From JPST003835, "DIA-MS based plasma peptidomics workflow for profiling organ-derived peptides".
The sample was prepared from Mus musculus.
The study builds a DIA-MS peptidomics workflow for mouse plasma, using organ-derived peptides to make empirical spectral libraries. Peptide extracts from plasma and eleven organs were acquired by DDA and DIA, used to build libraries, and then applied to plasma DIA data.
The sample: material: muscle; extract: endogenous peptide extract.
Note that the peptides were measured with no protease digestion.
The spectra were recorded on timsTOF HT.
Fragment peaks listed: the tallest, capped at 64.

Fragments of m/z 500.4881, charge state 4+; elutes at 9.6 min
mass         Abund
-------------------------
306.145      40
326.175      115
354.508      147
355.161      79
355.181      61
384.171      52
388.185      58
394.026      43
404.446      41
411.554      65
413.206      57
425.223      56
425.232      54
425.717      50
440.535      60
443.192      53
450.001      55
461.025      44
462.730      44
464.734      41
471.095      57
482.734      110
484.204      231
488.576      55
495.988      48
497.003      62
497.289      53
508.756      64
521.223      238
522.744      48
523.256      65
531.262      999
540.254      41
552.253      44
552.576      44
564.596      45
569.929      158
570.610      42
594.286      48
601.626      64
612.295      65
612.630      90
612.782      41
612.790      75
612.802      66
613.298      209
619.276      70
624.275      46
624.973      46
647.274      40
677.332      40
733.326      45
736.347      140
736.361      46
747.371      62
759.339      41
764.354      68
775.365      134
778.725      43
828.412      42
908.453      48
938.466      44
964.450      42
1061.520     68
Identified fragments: {"y4": 521.223, "y6 +SK": 736.347, "y7^2 +L": 425.223, "y8 +D": 964.450, "y8^2": 482.734, "y9 +P": 1061.520, "y9^2": 531.262, "y9^3": 354.508, "y10^2 +Y": 612.790, "y14^3": 569.929, "y15^3 +K": 612.630, "b6": 775.365, "b6^2": 388.185, "y9-NH3^2": 522.744, "y12-NH3^2": 733.326, "a6": 747.371, "p-H2O^4": 495.988, "internal PQE": 355.161, "internal PDLS": 413.206, "internal PQEE": 484.204}
Likeliest peptide: YKPQEEYPDLSKHNNH
Confidence: confident
Close rivals: none in contention
Modified residues: none
Elemental formula: C88H127N25O29
Monoisotopic mass: 1997.9232 Da
Precursor error: +0.1 ppm
Matched intensity: 54%
Bond coverage: 8 of 15
Source protein: Creatine kinase M-type (Ckm, P07310)
Protein positions: 14-29
Measured neutral mass: 1997.923 Da
Stretches of unproven order: P3-E6, S11-K12, H13-H16